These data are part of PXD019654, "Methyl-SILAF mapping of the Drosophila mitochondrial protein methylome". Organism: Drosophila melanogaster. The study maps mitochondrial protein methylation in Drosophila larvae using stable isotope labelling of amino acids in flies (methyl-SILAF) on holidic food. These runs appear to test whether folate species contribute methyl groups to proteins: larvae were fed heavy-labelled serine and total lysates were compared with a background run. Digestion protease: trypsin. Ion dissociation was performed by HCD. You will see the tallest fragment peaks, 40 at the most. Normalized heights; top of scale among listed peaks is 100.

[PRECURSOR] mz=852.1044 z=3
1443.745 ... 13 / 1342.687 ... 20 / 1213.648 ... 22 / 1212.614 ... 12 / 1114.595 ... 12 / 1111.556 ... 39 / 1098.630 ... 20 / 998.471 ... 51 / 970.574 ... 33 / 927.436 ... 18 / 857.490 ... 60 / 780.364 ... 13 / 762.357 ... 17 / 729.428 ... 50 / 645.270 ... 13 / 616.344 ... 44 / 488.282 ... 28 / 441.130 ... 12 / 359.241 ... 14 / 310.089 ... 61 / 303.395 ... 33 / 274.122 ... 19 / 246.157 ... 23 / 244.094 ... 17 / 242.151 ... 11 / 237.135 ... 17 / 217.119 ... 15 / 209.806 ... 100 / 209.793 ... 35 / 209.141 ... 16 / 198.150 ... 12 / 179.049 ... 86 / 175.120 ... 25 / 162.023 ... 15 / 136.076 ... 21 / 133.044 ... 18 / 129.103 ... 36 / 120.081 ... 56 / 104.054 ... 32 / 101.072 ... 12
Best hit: HVSPNGTSFALTEDQLQLQELAR
Probability correct: 99%
Alternative assignments: none in contention
PTMs: none
Chemical formula: C110H176N32O38
Theoretical neutral mass: 2553.2823 Da
Error: +3.5 ppm
Matched intensity: 53%
Bond coverage: 16 of 22
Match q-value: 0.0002
Taxon: Drosophila melanogaster
Precursor neutral mass: 2553.291 Da
Order not fixed by the main ion series: H1-V2, S3-S8
Assignments:
1443.745 ... 13 <y12+> / 1342.687 ... 20 <n/a> / 1213.648 ... 22 <y10+> / 1212.614 ... 12 <b12+> / 1114.595 ... 12 <n/a> / 1111.556 ... 39 <b11+> / 1098.630 ... 20 <y9+> / 998.471 ... 51 <b10+> / 970.574 ... 33 <y8+> / 927.436 ... 18 <b9+> / 857.490 ... 60 <y7+> / 780.364 ... 13 <b8+> / 762.357 ... 17 <b8-H2O+> / 729.428 ... 50 <y6+> / 645.270 ... 13 <n/a> / 616.344 ... 44 <y5+> / 488.282 ... 28 <y4+> / 441.130 ... 12 <n/a> / 359.241 ... 14 <y3+> / 310.089 ... 61 <n/a> / 303.395 ... 33 <n/a> / 274.122 ... 19 <n/a> / 246.157 ... 23 <y2+> / 244.094 ... 17 <internal DQ> / 242.151 ... 11 <internal QL> / 237.135 ... 17 <b2+> / 217.119 ... 15 <n/a> / 209.806 ... 100 <n/a> / 209.793 ... 35 <n/a> / 209.141 ... 16 <a2+> / 198.150 ... 12 <n/a> / 179.049 ... 86 <n/a> / 175.120 ... 25 <y1+> / 162.023 ... 15 <n/a> / 136.076 ... 21 <n/a> / 133.044 ... 18 <n/a> / 129.103 ... 36 <n/a> / 120.081 ... 56 <imm(F)> / 104.054 ... 32 <n/a> / 101.072 ... 12 <imm(Q)>